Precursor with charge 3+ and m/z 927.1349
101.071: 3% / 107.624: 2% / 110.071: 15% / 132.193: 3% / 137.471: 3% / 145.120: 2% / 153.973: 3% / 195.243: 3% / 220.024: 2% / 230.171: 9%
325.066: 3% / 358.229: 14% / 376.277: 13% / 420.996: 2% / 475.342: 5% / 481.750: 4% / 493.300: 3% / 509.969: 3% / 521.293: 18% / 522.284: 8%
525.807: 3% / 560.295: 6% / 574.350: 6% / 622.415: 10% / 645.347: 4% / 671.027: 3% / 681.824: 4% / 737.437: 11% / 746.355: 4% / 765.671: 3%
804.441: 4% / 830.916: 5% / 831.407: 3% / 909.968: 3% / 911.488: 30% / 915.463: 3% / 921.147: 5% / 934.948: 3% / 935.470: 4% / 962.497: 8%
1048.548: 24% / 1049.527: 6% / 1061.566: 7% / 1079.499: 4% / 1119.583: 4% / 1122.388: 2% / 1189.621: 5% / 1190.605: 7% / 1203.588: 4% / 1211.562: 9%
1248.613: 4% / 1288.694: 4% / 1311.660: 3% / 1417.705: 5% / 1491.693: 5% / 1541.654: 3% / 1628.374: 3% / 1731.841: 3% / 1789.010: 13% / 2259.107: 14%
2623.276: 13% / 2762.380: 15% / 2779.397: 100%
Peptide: [+229.1629]-QYPWGTVQVENEAHC[+71.0371]DFVK[+229.1629] - 0.99
Mods: a TMT 6/10/11-plex tag on the N-terminus, propionamide on C15 and a TMT 6/10/11-plex tag on K19
Calculated monoisotopic mass: 2778.3841 Da
Precursor mass error: -0.5 ppm
Share of listed intensity explained: 67%
Backbone bonds with an ion: 14 of 18
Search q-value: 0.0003
Protein match: Septin-6 (Septin6, Q9R1T4)
Protein positions: 255-273
Interpreted peaks:
101.071: 3% = Imm-Q / 107.624: 2% = unknown / 110.071: 15% = Imm-H / 132.193: 3% = unknown / 137.471: 3% = unknown / 145.120: 2% = unknown / 153.973: 3% = unknown / 195.243: 3% = unknown / 220.024: 2% = unknown / 230.171: 9% = whole tag
325.066: 3% = unknown / 358.229: 14% = b1 / 376.277: 13% = y1 / 420.996: 2% = unknown / 475.342: 5% = y2 / 481.750: 4% = unknown / 493.300: 3% = a2 / 509.969: 3% = unknown / 521.293: 18% = b2 / 522.284: 8% = unknown
525.807: 3% = unknown / 560.295: 6% = y7^2 / 574.350: 6% = unknown / 622.415: 10% = y3 / 645.347: 4% = unknown / 671.027: 3% = unknown / 681.824: 4% = unknown / 737.437: 11% = y4 / 746.355: 4% = y10^2 / 765.671: 3% = unknown
804.441: 4% = unknown / 830.916: 5% = unknown / 831.407: 3% = unknown / 909.968: 3% = unknown / 911.488: 30% = y5 / 915.463: 3% = unknown / 921.147: 5% = precursor-H2O^3 / 934.948: 3% = b14^2 / 935.470: 4% = unknown / 962.497: 8% = b6
1048.548: 24% = y6 / 1049.527: 6% = unknown / 1061.566: 7% = b7 / 1079.499: 4% = b16^2 / 1119.583: 4% = y7 / 1122.388: 2% = unknown / 1189.621: 5% = b8 / 1190.605: 7% = unknown / 1203.588: 4% = unknown / 1211.562: 9% = unknown
1248.613: 4% = y8 / 1288.694: 4% = b9 / 1311.660: 3% = unknown / 1417.705: 5% = unknown / 1491.693: 5% = y10 / 1541.654: 3% = unknown / 1628.374: 3% = unknown / 1731.841: 3% = b13 / 1789.010: 13% = unknown / 2259.107: 14% = y17
2623.276: 13% = unknown / 2762.380: 15% = unknown / 2779.397: 100% = precursor

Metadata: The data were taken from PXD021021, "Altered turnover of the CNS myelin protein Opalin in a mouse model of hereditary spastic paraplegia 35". Sample from Mus musculus. The sample: material: brain myelin; mixed conditions: wild type and FA2H knockout at 6, 13 and 17 months. Proteins were proteolysed with trypsin. Source instrument: LTQ Orbitrap Velos. Multiply charged fragments may be listed at their singly charged m/z, since the data were charge-deconvoluted.